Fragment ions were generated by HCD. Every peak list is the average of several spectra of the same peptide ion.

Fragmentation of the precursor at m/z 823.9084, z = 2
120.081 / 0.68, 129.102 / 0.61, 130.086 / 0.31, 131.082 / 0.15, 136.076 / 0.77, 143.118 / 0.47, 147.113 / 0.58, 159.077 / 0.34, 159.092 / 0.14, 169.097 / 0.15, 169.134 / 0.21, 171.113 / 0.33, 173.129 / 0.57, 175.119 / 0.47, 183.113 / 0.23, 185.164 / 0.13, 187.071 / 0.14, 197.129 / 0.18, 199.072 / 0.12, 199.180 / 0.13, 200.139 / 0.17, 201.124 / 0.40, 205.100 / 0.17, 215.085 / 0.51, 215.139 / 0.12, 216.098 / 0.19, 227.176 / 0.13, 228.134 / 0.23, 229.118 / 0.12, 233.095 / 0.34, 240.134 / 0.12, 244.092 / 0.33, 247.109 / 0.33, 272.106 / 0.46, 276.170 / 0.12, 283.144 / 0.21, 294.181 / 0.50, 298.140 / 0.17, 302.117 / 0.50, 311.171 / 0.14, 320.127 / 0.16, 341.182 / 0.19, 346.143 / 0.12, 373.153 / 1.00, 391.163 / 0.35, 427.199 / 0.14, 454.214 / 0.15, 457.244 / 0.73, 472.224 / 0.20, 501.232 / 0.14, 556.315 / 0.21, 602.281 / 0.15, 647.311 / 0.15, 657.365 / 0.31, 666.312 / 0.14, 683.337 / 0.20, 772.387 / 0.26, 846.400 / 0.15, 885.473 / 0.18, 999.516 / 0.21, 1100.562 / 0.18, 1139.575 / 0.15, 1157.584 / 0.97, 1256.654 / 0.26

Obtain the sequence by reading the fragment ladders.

The 2+ precursor ion, m/z 823.9084, has neutral mass 1645.802 Da.

y ladder from the C-terminus, baseline water + proton = 19.018:
y1 147.113: +128.095 = K
y2 294.181: +147.068 = F
y3 457.244: +163.063 = Y
y4 556.315: +99.071 = V
y5 657.365: +101.050 = T
y6 772.387: +115.022 = D
y7 885.473: +113.086 = L/I
y8 999.516: +114.043 = N
y9 1100.562: +101.046 = T
y10 1157.584: +57.022 = G
y11 1256.654: +99.070 = V
End of the y ladder to MH+: 390.16 = residues left unassigned

b-ion ladder, read starting at the N-terminus, from a single proton (1.007):
b2 159.077: +158.070 = tentatively A + S, or G + T, order unknown
b4 391.163: +232.086 = tentatively M + T, order unknown

Combined: (158.070 Da)(232.086 Da)VGTNLDTVYFK. These steps give only the mass of each gap. L stands for leucine or isoleucine, which have the same mass.

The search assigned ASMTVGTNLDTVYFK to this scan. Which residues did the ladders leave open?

The gap of 158.070 is AS, calculated 158.069.
The gap of 232.086 is MT, calculated 232.088.
The whole peptide comes to 1645.802 Da, against 1645.802 measured.

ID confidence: 99%
Fragment ions: 120.081 [F immonium] | 129.102 [y1-18] | 130.086 [y1-17] | 131.082 [a2] | 136.076 [Y immonium] | 147.113 [y1] | 159.077 [b2] | 173.129 [internal TV-28] | 183.113 [internal TV-18] | 200.139 [internal NL-28] | 201.124 [internal TV] | 205.100 [internal MT-28] | 215.085 [internal MT-18] | 216.098 [internal TN] | 228.134 [internal NL] | 229.118 [internal LD] | 233.095 [internal MT] | 272.106 [b3-18] | 276.170 [y2-18] | 294.181 [y2] | 302.117 [internal SMT-18] | 320.127 [internal SMT] | 373.153 [b4-18] | 391.163 [b4] | 457.244 [y3] | 472.224 [b5-18] | 556.315 [y4] | 657.365 [y5] | 772.387 [y6] | 885.473 [y7] | 999.516 [y8] | 1100.562 [y9] | 1139.575 [y10-18] | 1157.584 [y10] | 1256.654 [y11]